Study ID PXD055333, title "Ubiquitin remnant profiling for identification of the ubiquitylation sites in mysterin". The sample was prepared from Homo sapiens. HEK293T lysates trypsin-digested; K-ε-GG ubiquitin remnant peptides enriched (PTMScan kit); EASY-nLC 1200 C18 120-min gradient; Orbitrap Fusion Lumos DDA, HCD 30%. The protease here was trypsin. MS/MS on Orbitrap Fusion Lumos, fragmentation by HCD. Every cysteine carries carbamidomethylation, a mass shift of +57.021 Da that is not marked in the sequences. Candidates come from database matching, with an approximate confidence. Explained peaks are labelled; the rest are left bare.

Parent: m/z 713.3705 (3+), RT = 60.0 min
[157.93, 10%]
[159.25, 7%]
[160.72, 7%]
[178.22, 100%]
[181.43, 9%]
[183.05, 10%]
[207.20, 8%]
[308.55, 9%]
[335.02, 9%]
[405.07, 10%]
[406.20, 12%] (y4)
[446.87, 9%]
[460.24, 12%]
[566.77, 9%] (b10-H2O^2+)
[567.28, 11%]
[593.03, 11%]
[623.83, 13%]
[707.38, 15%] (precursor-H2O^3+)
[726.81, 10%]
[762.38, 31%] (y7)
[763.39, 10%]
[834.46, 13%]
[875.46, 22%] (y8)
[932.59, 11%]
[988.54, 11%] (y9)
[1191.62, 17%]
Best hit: QGLTK[+114.0429]DAHNALLDIQSSGR (tentative)